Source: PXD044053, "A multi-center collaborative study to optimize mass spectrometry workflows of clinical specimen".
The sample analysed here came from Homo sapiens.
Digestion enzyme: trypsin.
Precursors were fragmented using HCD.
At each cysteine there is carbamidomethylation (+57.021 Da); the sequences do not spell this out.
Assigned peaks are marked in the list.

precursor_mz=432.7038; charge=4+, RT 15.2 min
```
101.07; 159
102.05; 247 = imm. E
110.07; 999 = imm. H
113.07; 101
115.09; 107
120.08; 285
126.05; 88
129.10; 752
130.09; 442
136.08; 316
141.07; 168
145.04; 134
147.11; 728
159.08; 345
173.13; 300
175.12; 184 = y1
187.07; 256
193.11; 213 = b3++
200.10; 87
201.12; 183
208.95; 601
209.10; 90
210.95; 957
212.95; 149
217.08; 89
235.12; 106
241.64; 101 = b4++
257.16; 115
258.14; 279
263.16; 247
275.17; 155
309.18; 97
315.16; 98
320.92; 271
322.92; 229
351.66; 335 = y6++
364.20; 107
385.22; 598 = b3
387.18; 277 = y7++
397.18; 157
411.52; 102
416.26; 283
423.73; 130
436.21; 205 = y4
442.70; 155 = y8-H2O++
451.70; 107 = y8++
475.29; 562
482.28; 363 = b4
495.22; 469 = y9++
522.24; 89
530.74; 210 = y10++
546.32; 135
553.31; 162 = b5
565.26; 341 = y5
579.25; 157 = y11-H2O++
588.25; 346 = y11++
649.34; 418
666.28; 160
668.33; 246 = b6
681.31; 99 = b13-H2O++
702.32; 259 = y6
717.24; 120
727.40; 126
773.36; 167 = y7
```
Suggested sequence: LRDPADASEAHESSSR
Confidence: 0.99
Mods: none
Error: -0.6 ppm
Bond coverage: 11 of 15
Source protein: Secretogranin-1 (CHGB, P05060)
Organism: Homo sapiens
Neutral mass: 1726.786 Da
Termini: one end was not made by the enzyme